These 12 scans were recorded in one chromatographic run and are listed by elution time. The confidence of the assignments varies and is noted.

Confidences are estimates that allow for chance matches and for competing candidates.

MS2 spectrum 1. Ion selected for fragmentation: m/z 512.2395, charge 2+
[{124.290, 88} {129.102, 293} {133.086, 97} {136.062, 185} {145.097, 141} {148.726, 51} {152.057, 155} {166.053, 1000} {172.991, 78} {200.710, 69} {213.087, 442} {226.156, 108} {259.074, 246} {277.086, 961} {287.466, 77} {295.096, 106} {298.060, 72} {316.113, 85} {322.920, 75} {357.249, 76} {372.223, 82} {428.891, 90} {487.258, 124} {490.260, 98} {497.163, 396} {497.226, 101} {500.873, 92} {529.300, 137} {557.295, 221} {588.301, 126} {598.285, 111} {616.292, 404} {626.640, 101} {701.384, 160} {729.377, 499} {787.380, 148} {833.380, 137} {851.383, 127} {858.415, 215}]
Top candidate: TAKADEIEM(+15.99) (0.99)
Monoisotopic mass: 1022.4590 Da | Precursor neutral mass: 1022.464 Da
Fragment ions: 145.10 = a2, 166.05 = y1, 277.09 = y2-18, 295.10 = y2, 316.11 = int ADE, 372.22 = b4, 487.26 = b5, 588.30 = a6, 598.29 = b6-18, 616.29 = b6, 701.38 = a7, 729.38 = b7, 787.38 = y7-64, 833.38 = y7-18, 851.38 = y7, 858.42 = b8

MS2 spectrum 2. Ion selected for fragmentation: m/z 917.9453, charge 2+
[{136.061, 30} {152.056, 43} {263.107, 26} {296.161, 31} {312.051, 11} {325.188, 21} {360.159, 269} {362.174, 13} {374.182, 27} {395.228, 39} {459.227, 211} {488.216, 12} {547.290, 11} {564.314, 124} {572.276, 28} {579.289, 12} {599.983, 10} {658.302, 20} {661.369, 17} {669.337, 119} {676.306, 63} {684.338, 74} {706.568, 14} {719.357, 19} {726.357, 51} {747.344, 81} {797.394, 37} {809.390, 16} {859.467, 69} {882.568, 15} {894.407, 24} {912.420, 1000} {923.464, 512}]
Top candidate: no confident match
Precursor neutral mass: 1833.876 Da

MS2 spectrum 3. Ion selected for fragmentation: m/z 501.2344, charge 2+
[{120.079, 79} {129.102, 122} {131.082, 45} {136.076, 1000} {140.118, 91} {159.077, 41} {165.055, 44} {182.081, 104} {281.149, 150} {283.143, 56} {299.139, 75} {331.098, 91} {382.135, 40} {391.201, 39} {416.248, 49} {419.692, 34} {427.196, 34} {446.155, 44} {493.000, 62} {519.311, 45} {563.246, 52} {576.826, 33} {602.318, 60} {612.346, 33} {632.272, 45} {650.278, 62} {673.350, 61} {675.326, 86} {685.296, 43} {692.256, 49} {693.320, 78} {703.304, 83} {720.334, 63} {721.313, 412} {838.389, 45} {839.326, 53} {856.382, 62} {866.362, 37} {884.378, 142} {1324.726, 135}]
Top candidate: KFDGDSAYV (0.95)
Monoisotopic mass: 1000.4502 Da | Precursor neutral mass: 1000.454 Da
Fragment ions: 120.08 = imm F, 131.08 = int SA-28, 136.08 = imm Y, 159.08 = int SA, 281.15 = y2, 391.20 = b3, 563.25 = b5, 632.27 = b6-18, 650.28 = b6, 693.32 = a7, 703.30 = b7-18, 721.31 = b7, 856.38 = a8, 866.36 = b8-18, 884.38 = b8

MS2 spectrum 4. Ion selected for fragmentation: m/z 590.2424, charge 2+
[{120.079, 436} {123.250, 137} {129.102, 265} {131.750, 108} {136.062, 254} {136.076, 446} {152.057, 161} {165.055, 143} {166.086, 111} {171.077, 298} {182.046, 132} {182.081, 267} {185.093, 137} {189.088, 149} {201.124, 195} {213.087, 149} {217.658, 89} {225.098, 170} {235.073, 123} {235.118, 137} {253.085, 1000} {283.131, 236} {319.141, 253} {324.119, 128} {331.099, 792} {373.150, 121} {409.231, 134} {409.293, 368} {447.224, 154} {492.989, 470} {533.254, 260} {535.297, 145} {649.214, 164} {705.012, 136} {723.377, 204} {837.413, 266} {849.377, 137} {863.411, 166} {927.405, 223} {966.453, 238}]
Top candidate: unassigned
Precursor neutral mass: 1178.470 Da

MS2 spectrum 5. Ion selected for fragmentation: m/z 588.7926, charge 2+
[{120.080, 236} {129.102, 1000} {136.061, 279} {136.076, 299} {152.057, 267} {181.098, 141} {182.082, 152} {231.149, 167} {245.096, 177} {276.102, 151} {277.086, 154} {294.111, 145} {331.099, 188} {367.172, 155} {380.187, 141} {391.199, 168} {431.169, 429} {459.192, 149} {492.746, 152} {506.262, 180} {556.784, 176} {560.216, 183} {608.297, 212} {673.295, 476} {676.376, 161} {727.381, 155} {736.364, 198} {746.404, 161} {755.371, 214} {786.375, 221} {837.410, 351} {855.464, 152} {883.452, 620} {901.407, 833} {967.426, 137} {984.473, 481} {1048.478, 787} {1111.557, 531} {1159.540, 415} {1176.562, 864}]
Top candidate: KFDILEHQM(+15.99) (0.99)
Monoisotopic mass: 1175.5645 Da | Precursor neutral mass: 1175.571 Da
Fragment ions: 120.08 = imm F, 276.10 = y2-18, 277.09 = y2-17, 294.11 = y2, 367.17 = y3-64, 391.20 = b3, 431.17 = y3, 506.26 = b8(2+), 560.22 = y4, 673.30 = y5, 746.40 = b6, 786.38 = y6, 837.41 = y7-64, 855.46 = a7, 883.45 = b7, 901.41 = y7, 984.47 = y8-64, 1048.48 = y8, 1176.56 = parent

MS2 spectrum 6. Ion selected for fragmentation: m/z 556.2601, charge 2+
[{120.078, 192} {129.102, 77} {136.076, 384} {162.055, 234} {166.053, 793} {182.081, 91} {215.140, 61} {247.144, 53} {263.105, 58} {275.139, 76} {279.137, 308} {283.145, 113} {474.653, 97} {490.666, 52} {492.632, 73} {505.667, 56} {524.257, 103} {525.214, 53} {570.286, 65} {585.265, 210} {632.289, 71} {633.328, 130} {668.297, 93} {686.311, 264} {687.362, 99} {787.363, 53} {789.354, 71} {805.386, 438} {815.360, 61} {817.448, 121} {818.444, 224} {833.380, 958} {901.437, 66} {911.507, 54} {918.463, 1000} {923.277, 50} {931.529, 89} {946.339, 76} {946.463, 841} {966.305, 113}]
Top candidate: RPSEDTFLM(+15.99) (0.90)
Monoisotopic mass: 1110.5016 Da | Precursor neutral mass: 1110.506 Da
Fragment ions: 166.05 = y1, 215.14 = y2-64, 279.14 = y2, 524.26 = parent-64(2+), 585.27 = b5, 668.30 = b6-18, 686.31 = b6, 805.39 = a7, 833.38 = b7, 918.46 = a8, 946.46 = b8

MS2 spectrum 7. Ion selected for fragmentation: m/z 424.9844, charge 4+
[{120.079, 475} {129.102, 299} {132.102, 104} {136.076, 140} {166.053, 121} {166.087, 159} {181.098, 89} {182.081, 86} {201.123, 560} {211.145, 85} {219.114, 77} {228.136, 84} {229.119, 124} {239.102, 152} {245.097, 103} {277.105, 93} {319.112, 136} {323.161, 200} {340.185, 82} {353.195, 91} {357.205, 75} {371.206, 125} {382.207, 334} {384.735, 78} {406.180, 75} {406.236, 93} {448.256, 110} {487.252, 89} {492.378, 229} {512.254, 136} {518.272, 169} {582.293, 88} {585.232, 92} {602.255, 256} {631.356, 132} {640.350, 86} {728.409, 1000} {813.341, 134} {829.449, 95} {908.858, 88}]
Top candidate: none found
Precursor neutral mass: 1695.908 Da

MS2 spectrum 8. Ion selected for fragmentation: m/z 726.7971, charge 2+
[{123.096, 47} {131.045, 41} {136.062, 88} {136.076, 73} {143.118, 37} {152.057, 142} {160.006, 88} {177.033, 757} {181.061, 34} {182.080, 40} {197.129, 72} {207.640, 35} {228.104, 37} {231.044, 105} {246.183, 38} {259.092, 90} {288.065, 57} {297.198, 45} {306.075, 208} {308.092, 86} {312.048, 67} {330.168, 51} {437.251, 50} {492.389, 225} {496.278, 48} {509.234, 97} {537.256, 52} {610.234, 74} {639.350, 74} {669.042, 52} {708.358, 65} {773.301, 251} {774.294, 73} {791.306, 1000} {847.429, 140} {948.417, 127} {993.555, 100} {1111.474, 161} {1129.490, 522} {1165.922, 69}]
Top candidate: no peptide assigned
Precursor neutral mass: 1451.580 Da

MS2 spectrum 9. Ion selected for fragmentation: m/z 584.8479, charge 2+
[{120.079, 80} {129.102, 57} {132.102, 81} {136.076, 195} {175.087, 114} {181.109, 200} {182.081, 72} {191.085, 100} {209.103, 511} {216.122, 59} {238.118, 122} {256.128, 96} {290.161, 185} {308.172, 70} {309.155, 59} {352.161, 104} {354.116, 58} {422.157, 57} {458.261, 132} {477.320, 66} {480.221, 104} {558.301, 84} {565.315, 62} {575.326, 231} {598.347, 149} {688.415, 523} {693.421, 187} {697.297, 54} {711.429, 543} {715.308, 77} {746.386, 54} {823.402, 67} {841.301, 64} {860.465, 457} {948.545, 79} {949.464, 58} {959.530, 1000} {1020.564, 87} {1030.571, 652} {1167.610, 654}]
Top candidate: HPIHIIPASAI (0.90)
Monoisotopic mass: 1167.6764 Da | Precursor neutral mass: 1167.681 Da
Fragment ions: 132.10 = y1, 458.26 = y5, 598.35 = b5, 693.42 = b6-18, 711.43 = b6, 948.55 = b9-18

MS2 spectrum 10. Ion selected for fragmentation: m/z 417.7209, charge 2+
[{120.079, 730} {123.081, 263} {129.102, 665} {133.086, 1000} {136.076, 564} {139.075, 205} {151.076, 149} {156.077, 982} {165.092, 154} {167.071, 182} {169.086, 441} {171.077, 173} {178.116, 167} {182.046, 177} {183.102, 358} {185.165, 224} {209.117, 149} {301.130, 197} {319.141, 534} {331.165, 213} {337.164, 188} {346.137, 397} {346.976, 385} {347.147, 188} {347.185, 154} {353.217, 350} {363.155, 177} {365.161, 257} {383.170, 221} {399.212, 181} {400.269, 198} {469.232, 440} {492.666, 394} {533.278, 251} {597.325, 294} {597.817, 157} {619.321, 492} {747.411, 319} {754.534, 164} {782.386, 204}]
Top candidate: unassigned
Precursor neutral mass: 833.427 Da

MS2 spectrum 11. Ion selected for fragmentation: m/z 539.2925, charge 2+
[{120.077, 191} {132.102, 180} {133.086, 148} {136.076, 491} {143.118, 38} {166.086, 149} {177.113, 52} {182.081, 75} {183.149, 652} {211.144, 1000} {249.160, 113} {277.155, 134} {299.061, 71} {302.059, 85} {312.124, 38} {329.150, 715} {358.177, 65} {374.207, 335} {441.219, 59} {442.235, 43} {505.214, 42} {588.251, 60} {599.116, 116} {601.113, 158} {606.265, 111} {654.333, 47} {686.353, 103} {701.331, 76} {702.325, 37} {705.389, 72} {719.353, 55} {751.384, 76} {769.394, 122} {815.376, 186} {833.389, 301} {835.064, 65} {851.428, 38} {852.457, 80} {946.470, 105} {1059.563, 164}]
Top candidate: no confident match
Precursor neutral mass: 1076.570 Da

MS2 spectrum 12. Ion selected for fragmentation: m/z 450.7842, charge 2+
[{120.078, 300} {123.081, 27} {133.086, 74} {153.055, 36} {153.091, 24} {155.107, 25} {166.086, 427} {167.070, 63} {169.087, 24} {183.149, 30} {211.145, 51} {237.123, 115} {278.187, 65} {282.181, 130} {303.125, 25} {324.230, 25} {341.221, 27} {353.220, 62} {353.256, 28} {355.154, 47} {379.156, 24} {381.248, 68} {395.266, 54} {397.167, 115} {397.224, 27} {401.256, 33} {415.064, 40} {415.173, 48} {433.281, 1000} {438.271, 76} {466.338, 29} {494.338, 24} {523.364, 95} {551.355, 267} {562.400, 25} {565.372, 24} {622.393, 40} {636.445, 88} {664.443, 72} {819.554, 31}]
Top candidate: unknown
Precursor neutral mass: 899.554 Da

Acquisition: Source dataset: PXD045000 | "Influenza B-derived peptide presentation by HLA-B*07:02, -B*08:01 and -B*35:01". organism=Homo sapiens. Cryomilled cell lysis, HLA-I immunoaffinity purification with W6/32, acid elution, RP-HPLC fractionation pooled into 9 pools, iRT peptides spiked; DDA LC-MS/MS on Q Exactive Plus. Recorded for this sample: strain: C1R.B*35:01; material: B-lymphoblastoid cells; genotype: transfected with HLA-B*35:01; treatment: uninfected; extract: HLA class I peptides immunopurified with W6/32 antibody; fraction: pool 2. Protease digestion: not performed.